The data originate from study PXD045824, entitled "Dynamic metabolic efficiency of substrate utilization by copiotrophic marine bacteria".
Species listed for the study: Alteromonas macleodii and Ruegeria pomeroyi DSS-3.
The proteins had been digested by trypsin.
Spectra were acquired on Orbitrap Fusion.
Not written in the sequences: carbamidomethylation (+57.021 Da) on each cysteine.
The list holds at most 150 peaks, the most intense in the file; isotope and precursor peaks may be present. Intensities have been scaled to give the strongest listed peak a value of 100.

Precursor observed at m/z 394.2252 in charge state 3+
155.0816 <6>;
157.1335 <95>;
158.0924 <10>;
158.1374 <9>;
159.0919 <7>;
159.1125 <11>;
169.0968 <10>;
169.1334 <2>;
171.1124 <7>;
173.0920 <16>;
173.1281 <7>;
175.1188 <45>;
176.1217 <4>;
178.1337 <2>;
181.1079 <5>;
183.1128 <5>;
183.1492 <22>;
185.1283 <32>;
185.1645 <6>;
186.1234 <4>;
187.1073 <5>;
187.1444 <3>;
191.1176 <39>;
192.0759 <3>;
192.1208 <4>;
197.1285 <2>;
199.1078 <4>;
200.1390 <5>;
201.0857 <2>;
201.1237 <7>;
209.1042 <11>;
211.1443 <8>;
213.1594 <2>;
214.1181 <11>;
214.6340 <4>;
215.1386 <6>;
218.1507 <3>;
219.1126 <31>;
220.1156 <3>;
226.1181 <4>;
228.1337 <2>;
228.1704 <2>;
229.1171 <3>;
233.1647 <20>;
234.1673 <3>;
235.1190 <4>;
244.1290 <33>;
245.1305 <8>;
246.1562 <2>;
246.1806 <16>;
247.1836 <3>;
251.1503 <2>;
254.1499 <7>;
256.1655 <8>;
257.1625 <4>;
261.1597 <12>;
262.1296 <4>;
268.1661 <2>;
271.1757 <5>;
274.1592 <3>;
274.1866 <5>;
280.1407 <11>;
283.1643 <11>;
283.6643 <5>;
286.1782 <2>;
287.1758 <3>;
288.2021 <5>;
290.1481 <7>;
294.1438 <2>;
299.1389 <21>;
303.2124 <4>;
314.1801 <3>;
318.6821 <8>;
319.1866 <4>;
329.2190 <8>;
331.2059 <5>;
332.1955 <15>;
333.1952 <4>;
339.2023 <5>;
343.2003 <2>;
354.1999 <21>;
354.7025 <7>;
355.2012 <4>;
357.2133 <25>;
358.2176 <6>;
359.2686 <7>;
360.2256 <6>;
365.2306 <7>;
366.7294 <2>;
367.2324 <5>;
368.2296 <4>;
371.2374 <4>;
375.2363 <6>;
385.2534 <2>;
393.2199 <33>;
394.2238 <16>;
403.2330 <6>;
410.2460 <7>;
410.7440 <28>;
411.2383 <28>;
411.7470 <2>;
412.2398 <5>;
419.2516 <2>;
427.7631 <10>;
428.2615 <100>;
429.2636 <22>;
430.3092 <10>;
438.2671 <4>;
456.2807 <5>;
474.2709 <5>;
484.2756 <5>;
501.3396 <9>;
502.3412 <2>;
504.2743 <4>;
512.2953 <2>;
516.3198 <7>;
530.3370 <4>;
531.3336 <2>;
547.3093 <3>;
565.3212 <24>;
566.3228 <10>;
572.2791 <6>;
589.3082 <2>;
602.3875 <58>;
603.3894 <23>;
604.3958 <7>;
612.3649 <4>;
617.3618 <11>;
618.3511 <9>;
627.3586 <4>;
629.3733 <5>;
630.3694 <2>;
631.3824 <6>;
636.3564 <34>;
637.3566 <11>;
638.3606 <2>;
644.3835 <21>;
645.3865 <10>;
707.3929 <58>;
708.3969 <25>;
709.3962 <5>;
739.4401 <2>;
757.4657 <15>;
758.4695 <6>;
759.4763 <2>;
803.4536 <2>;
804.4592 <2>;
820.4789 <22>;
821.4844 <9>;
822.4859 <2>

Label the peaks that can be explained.
175.1188 [y1 +R], 274.1866 [y2 +V], 331.2059 [y3 +G], 428.2615 [y4 +P], 214.6340 [y4++], 565.3212 [y5 +H], 283.1643 [y5++], 636.3564 [y6 +A], 318.6821 [y6++], 707.3929 [y7 +A], 354.1999 [y7++], 820.4789 [y8 +L], 410.7440 [y8++], 484.2756 [y9++ +F], 214.1181 [b3 +AAA], 474.2709 [b5 +FL], 158.0924 [y1-NH3], 257.1625 [y2-NH3], 314.1801 [y3-NH3], 411.2383 [y4-NH3], 803.4536 [y8-NH3], 186.1234 [a3], 394.2238 [precursor+++], 254.1499 [int(PGV)], 256.1655 [int(LAA)], 280.1407 [int(AAH)], 290.1481 [int(AAF)], 332.1955 [int(AFL)], 403.2330 [int(AAFL)], 176.1217 [y1 isotope], 283.6643 [y5++ isotope], 319.1866 [y6++ isotope], 333.1952 [int(AFL) isotope], 354.7025 [y7++ isotope], 355.2012 [y7++ 2nd isotope], 412.2398 [y4-NH3 isotope], 429.2636 [y4 isotope], 566.3228 [y5 isotope], 637.3566 [y6 isotope], 638.3606 [y6 2nd isotope], 708.3969 [y7 isotope], 709.3962 [y7 2nd isotope], 804.4592 [y8-NH3 isotope], 821.4844 [y8 isotope], 822.4859 [y8 2nd isotope]

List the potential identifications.
- AAAFLAAHPGVR (very high, 99%)
Further peaks fit a co-eluting peptide: AITAALVK [z=2] - 185.1283 [b2], 246.1806 [y2], 286.1782 [b3], 357.2133 [b4], 501.3396 [y5], 602.3875 [y6]